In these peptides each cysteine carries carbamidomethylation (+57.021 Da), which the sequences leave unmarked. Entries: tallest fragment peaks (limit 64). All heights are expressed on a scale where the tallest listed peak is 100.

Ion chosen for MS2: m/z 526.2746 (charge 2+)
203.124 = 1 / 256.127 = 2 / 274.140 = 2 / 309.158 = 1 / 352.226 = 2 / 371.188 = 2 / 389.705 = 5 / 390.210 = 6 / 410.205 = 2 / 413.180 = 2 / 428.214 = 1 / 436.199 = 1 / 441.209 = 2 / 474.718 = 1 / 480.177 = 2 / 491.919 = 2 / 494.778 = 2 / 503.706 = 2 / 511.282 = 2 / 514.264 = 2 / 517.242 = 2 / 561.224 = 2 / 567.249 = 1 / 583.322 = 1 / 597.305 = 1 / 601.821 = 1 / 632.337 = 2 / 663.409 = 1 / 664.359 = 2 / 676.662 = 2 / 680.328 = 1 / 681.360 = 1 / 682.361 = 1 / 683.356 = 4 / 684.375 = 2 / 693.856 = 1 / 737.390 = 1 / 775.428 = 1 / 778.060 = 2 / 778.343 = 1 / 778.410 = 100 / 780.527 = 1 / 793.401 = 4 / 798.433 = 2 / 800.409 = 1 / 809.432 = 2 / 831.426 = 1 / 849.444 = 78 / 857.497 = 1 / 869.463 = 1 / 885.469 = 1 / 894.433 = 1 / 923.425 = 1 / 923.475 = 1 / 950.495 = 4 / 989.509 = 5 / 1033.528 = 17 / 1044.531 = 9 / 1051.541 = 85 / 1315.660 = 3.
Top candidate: TTAPEK(hib)YR
Conf.: fairly confident
PTMs: hydroxyisobutyrylation on K6 | Theoretical neutral mass: 1050.5346 Da | Precursor mass error: +0.1 ppm | Explained intensity: 72% | Protein: Motile sperm domain-containing protein 2 (Mospd2, Q9CWP6) | Location: 366-373 | Species: Mus musculus | Measured neutral mass: 1050.535 Da
Ions assigned:
203.124 = 1 = ? / 256.127 = 2 = b3-H2O / 274.140 = 2 = b3 / 309.158 = 1 = ? / 352.226 = 2 = ? / 371.188 = 2 = b4 / 389.705 = 5 = y5^2 / 390.210 = 6 = ? / 410.205 = 2 = ? / 413.180 = 2 = ? / 428.214 = 1 = ? / 436.199 = 1 = ? / 441.209 = 2 = ? / 474.718 = 1 = ? / 480.177 = 2 = ? / 491.919 = 2 = ? / 494.778 = 2 = ? / 503.706 = 2 = ? / 511.282 = 2 = ? / 514.264 = 2 = ? / 517.242 = 2 = ? / 561.224 = 2 = ? / 567.249 = 1 = ? / 583.322 = 1 = ? / 597.305 = 1 = ? / 601.821 = 1 = ? / 632.337 = 2 = ? / 663.409 = 1 = ? / 664.359 = 2 = ? / 676.662 = 2 = ? / 680.328 = 1 = ? / 681.360 = 1 = y4 / 682.361 = 1 = ? / 683.356 = 4 = ? / 684.375 = 2 = ? / 693.856 = 1 = ? / 737.390 = 1 = ? / 775.428 = 1 = ? / 778.060 = 2 = ? / 778.343 = 1 = ? / 778.410 = 100 = y5 / 780.527 = 1 = ? / 793.401 = 4 = ? / 798.433 = 2 = ? / 800.409 = 1 = ? / 809.432 = 2 = ? / 831.426 = 1 = y6-H2O / 849.444 = 78 = y6 / 857.497 = 1 = ? / 869.463 = 1 = ? / 885.469 = 1 = ? / 894.433 = 1 = ? / 923.425 = 1 = ? / 923.475 = 1 = ? / 950.495 = 4 = y7 / 989.509 = 5 = ? / 1033.528 = 17 = ? / 1044.531 = 9 = ? / 1051.541 = 85 = prec / 1315.660 = 3 = ?.

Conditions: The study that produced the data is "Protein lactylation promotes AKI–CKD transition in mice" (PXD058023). The sample was taken from Mus musculus. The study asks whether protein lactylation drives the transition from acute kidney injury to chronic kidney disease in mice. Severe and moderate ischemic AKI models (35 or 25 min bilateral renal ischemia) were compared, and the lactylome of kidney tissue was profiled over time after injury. Recorded for this sample: material: kidney. Digest: trypsin. Which instrument? timsTOF Pro. Note that fragments of known charge are reported as if singly charged.